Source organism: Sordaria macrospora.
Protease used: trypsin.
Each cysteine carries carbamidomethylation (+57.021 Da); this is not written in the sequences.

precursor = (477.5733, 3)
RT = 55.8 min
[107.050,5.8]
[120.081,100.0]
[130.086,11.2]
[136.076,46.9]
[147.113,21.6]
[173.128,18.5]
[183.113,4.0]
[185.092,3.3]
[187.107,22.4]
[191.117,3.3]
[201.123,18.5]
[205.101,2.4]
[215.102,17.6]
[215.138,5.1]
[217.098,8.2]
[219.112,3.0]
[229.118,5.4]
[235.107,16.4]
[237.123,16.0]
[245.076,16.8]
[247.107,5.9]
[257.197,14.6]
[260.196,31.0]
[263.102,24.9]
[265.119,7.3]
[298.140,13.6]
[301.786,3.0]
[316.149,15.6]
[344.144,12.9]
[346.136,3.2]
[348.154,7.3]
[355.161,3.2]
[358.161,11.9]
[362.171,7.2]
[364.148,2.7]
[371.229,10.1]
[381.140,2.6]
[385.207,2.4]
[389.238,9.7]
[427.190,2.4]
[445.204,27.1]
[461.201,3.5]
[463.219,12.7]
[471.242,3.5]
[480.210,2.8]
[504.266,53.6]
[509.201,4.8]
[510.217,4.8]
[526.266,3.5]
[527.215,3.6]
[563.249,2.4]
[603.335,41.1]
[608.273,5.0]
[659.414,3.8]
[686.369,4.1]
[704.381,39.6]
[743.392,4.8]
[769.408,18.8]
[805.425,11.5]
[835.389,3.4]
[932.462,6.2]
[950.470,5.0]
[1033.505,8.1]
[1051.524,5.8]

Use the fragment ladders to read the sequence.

The precursor is at m/z 477.5733, its charge is 3+, and its neutral mass is 1429.698 Da.

y ions: C-terminus first, starting mass water plus a proton (19.018):
y1 147.113: +128.095 = K
y2 260.196: +113.083 = L/I
y3 389.238: +129.042 = E
y4 504.266: +115.028 = D
y5 603.335: +99.069 = V
y6 704.381: +101.046 = T
y7 805.425: +101.044 = T
Delta mass, final y ion to intact peptide (MH+): 625.28 = an unassigned stretch

b ions: N-terminus first, starting mass one proton (1.007):
b2 263.102: +262.095 = perhaps D + F, or M + M (order unknown)
b3 362.171: +99.069 = V
b4 463.219: +101.048 = T

Joining the ladders at b 463.219 and y 805.425: 163.07 = Y

What the steps support is [gap 262.095]VTYTTVDELK; they leave the rest open. L stands for leucine or isoleucine, which have the same mass.

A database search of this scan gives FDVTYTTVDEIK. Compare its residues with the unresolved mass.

262.095 Da is FD, whose residues add up to 262.095.
Calculated mass 1429.698 Da; observed 1429.698 Da.

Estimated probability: 0.99
What each peak is:
120.081,immonium F
504.266,y4
136.076,immonium Y
603.335,y5
704.381,y6
260.196,y2
445.204,b4-H2O
263.102,b2
187.107,DV-CO internal
147.113,y1
173.128,VT-CO internal
201.123,VT internal
215.102,DV internal
245.076,DE internal
235.107,a2
237.123,TY-CO internal
316.149,DVT internal
298.140,DVT-H2O internal
344.144,VDE internal
463.219,b4
358.161,DEI internal
805.425,y7
130.086,y1-NH3
371.229,y3-H2O
389.238,y3
265.119,TY internal
362.171,b3
247.107,TY-H2O internal
1051.524,y9-H2O
608.273,b5-H2O
686.369,y6-H2O
183.113,VT-H2O internal
526.266,y9-H2O++